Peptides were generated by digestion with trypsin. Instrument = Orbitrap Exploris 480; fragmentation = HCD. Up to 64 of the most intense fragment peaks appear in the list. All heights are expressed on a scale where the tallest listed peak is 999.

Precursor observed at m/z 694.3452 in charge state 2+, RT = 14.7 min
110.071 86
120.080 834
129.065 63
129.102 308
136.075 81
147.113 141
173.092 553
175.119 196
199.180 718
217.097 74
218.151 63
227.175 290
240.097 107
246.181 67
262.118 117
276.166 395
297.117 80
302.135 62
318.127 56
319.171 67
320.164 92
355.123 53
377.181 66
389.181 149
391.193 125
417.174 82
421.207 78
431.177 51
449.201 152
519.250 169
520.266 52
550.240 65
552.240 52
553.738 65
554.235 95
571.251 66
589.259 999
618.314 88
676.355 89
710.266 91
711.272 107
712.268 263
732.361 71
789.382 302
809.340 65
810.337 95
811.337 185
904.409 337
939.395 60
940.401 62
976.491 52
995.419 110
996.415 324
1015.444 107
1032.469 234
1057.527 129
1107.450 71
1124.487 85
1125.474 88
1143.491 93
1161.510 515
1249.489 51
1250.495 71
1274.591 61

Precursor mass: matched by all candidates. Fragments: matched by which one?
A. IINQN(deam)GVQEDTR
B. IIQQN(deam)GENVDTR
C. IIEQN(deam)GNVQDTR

Answer: C

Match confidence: 0.99
Identified fragments: y1 at 175.119; y2 at 276.166; y3 at 391.193; y4 at 519.250; y5 at 618.314; y6 at 732.361; y7 at 789.382; y8 at 904.409; y9 at 1032.469; y10 at 1161.510; y11 at 1274.591; b2 at 227.175; y9-NH3 at 1015.444; y10-H2O at 1143.491; a2 at 199.180